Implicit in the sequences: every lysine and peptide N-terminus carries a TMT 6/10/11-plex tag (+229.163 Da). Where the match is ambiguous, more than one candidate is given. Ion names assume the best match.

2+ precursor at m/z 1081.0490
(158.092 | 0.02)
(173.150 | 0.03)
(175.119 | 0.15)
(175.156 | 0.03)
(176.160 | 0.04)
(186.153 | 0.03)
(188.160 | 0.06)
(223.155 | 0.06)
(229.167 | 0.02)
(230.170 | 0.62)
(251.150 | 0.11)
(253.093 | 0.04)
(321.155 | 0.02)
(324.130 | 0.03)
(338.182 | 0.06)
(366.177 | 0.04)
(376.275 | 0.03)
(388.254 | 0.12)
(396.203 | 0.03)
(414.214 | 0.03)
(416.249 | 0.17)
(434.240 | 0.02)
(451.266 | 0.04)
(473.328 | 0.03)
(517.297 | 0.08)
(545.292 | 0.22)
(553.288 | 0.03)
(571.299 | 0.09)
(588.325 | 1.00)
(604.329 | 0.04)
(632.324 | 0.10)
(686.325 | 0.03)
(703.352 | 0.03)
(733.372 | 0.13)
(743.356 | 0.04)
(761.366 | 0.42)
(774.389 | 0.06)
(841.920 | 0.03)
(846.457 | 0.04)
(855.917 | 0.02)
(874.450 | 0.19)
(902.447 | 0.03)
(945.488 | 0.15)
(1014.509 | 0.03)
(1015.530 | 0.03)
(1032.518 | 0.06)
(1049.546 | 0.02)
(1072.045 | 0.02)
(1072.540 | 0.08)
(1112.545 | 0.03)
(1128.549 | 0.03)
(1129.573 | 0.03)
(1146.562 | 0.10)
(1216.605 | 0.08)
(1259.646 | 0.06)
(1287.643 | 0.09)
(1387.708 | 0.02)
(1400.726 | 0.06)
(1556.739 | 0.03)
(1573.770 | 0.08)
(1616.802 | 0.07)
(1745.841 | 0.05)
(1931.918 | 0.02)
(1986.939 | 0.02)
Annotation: y1-NH3 at 158.092; y1 at 175.119; internal-HL-CO at 223.155; intact tag at 230.170; internal-HL at 251.150; internal-DH at 253.093; y2-NH3 at 321.155; internal-ADH at 324.130; y2 at 338.182; internal-DHL at 366.177; a1 at 388.254; internal-HLY at 414.214; b1 at 416.249; y3-NH3 at 434.240; y3 at 451.266; a2 at 517.297; b2 at 545.292; y4-NH3 at 571.299; y4 at 588.325; a3 at 604.329; b3 at 632.324; y5-NH3 at 686.325; y5 at 703.352; a4 at 733.372; b4-H2O at 743.356; b4 at 761.366; y6 at 774.389; a5 at 846.457; b13²⁺ at 855.917; b5 at 874.450; y7 at 902.447; b6 at 945.488; b7-H2O at 1014.509; y8 at 1015.530; b7 at 1032.518; precursor-H2O²⁺ at 1072.045; precursor-NH3²⁺ at 1072.540; y9-NH3 at 1112.545; b8-H2O at 1128.549; y9 at 1129.573; b8 at 1146.562; y10 at 1216.605; b9 at 1259.646; y11 at 1287.643; b10 at 1387.708; y12 at 1400.726; b12-NH3 at 1556.739; b12 at 1573.770; y14 at 1616.802; y15 at 1745.841
Ranking:
1. WESEIASNLQADHLYR, very strong, 99%
Modified residues: only the fixed ones
Calculated mass: 2160.0803 Da
Precursor error: +1.5 ppm
Cleavages seen: 15 of 15
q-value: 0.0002
From protein: NADH dehydrogenase (ubiquinone) 23 kDa subunit (ND-23, Q9VF27)
Residues: 202-217
Stretches of unproven order: none

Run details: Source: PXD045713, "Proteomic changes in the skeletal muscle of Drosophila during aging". Sampled organism(s): Drosophila melanogaster. Recorded for this sample: run type: fraction series; strain: w1118; material: thorax (skeletal muscle), male; mixed conditions: age 1 week and 8 weeks; fraction: 15. Proteins were digested with trypsin. Instrument: Orbitrap Fusion, HCD.